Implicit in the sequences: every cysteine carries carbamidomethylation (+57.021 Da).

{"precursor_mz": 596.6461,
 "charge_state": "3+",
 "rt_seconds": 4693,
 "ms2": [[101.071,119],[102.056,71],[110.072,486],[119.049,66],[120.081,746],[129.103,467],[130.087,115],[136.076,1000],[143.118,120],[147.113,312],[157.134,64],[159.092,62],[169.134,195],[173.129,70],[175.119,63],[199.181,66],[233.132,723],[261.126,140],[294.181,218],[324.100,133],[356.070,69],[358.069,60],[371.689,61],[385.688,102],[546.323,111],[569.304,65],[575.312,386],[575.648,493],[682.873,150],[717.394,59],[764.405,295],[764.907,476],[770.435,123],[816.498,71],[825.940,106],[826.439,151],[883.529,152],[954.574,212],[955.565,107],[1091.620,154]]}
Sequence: M[Oxidation]IYCIHALSLYLFK
Confidence: very high
Next best: none in contention
Chemical formula: C85H130N18O20S2; Bond coverage: 8 of 13; Observed mass: 1786.916 Da; Residues whose order the peaks leave open: M1-I2, C4-I5, S9-L12
Interpreted peaks:
| m/z | ion |
|---|---|
| 110.072 | Imm-H |
| 120.081 | Imm-F |
| 129.103 | y1-H2O+ |
| 130.087 | y1-NH3+ |
| 136.076 | Imm-Y |
| 147.113 | y1+ |
| 233.132 | a2+ |
| 261.126 | b2+ |
| 294.181 | y2+ |
| 324.100 | int. YC |
| 546.323 | y9++ |
| 575.312 | precursor-CH4SO+++ |
| 575.648 | precursor-CH4SO+++ M+1 |
| 682.873 | y11++ |
| 764.405 | y12++ |
| 764.907 | y12++ M+1 |
| 770.435 | y6+ |
| 883.529 | y7+ |
| 954.574 | y8+ |
| 1091.620 | y9+ |

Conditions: Species of origin: Homo sapiens. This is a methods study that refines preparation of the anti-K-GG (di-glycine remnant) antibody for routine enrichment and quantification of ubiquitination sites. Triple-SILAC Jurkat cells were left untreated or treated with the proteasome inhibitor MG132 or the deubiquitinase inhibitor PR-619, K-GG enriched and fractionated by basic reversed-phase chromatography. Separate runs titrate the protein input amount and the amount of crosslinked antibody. The sample: extract: K-GG peptide immunoprecipitation; treatment: none. For digestion, trypsin was used. Fragment ions were generated by HCD.